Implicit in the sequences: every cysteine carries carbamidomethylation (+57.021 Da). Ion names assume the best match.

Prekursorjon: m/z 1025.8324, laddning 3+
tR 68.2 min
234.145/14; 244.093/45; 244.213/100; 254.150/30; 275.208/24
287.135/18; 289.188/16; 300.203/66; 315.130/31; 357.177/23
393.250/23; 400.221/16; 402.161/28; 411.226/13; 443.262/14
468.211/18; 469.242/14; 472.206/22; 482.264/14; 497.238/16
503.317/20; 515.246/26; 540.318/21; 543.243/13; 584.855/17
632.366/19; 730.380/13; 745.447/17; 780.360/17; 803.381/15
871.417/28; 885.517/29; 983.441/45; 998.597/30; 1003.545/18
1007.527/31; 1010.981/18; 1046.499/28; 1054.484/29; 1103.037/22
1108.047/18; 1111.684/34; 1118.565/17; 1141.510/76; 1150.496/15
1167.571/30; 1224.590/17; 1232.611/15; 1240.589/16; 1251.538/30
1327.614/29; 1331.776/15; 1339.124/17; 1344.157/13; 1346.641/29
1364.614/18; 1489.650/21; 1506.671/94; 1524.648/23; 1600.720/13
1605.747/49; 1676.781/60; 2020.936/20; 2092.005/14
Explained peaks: 275.208 = y2 | 503.317 = y4 | 632.366 = y5 | 745.447 = y6 | 1003.545 = y8 | 1118.565 = y9 | 1232.611 = y10 | 1346.641 = y11 | 1506.671 = y12 | 1605.747 = y13 | 803.381 = y13^2+ | 1676.781 = y14 | 2020.936 = y18 | 1010.981 = y18^2+ | 2092.005 = y19 | 1046.499 = y19^2+ | 1103.037 = y20^2+ | 1224.590 = y23^2+ | 400.221 = b4 | 515.246 = b5 | 871.417 = b9 | 1489.650 = y12-17 | 254.150 = b3-18 | 497.238 = b5-18 | 244.093 = int DGA | 287.135 = int SAQ | 315.130 = int AQD | 357.177 = int QDL | 402.161 = int SAQD | 472.206 = int QDLD
Top hit: ISAQDLDGAIAGSSIAVCNNDEELEEVKK, 0.99
Mods: only the fixed ones
Calculated mass: 3074.4714 Da
Cleavages seen: 17 of 28
From protein: Eukaryotic translation initiation factor 5B (EHI_127340, C4LX06)
Location: 602-630
Organism: Entamoeba histolytica
Neutral mass: 3074.475 Da
Order taken from the database: I1-Q4, D7-A9, G12-I15, E26-V27

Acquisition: Organism(s): Entamoeba histolytica HM-1:IMSS. Recorded for this sample: strain: HM-1:IMSS; material: trophozoites; genotype: empty vector (pEhEx-HA mock); treatment: DSP crosslinking; medium: BIS medium; extract: anti-HA co-immunoprecipitation eluate. Protein cleavage by trypsin. Instrument | Orbitrap Fusion Lumos.